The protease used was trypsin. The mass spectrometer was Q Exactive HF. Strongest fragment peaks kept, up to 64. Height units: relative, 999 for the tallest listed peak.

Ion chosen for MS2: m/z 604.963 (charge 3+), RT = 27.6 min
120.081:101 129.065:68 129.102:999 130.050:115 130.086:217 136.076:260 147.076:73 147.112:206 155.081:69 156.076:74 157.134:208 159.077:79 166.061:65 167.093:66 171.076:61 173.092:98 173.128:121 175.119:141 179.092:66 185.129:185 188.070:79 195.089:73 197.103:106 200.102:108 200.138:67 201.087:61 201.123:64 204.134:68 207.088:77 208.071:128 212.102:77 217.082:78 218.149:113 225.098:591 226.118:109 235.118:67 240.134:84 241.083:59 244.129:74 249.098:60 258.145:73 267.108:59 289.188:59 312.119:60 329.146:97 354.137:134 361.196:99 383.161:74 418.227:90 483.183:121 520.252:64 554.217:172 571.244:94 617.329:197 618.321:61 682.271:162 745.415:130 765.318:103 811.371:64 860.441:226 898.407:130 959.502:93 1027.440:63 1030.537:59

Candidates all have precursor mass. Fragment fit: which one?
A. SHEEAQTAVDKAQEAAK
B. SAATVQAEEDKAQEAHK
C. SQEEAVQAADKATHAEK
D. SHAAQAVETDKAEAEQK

A, i.e. SHEEAQTAVDKAQEAAK.

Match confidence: 0.99
Labelled peaks:
129.10: y1-H2O+
130.09: y1-NH3+
147.11: y1+
197.10: a2+
200.14: y2-H2O+
201.12: y2-NH3+
207.09: b2-H2O+
218.15: y2+
225.10: b2+
289.19: y3+
329.15: EAQ internal
354.14: b3+
383.16: b7-H2O++
418.23: y4+
483.18: b4+
554.22: b5+
617.33: y6+
682.27: b6+
745.42: y7+
765.32: b7-H2O+
860.44: y8+
959.50: y9+
1030.54: y10+